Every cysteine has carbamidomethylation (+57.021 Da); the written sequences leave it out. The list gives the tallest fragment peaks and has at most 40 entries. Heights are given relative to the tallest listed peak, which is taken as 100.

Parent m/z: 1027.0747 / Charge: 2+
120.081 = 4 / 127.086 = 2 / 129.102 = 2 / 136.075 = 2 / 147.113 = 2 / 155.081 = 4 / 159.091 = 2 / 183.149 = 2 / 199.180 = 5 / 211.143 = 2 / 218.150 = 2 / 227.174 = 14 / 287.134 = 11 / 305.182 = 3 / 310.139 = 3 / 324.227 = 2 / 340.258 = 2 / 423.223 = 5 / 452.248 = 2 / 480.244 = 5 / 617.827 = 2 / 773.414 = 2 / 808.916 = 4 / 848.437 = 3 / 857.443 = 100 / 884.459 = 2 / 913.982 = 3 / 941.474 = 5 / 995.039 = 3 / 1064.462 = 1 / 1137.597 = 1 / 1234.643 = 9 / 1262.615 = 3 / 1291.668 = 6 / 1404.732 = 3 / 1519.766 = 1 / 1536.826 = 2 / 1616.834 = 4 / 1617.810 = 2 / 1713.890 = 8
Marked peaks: 147.113 y1 +K; 218.150 y2 +A; 305.182 y3 +S; 452.248 y4 +F; 884.459 y8; 941.474 y9 +G; 1137.597 y11 +PV; 1234.643 y12 +P; 617.827 y12++; 1291.668 y13 +G; 1404.732 y14 +L; 1519.766 y15 +D; 1616.834 y16 +P; 808.916 y16++; 1713.890 y17 +P; 857.443 y17++; 913.982 y18++ +I; 227.174 b2 +II; 340.258 b3 +I; 129.102 y1-H2O; 848.437 y17-H2O++; 199.180 a2; 127.086 internal GP-CO; 155.081 internal GP; 183.149 internal IP-CO; 211.143 internal IP; 310.139 internal PPD; 324.227 internal IIP; 423.223 internal IPPD; 480.244 internal PPDLG; 120.081 imm F
Plausible peptides: {"IIIPPDLGPPVGPSTFFSAK": "confident"}
Calculated mass: 2052.1296 Da | Precursor error: +2.6 ppm | Matched intensity: 88% | Bond coverage: 14 of 19 | Species: Marchantia polymorpha | Precursor neutral mass: 2052.135 Da | Residues whose order the peaks leave open: P10-V11, P13-F16

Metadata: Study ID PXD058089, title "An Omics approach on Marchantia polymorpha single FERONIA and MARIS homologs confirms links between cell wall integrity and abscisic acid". Species of origin: Marchantia polymorpha. Sample conditions: run type: fraction series; material: thallus with rhizoids; pooled conditions: Tak-1, Tak-2, Mpfer-1, Mpmri-1; extract: strong cation exchange fractionation; fraction: SCX fraction 8. Protein digestion was performed with trypsin. Instrument: Q Exactive Plus, HCD.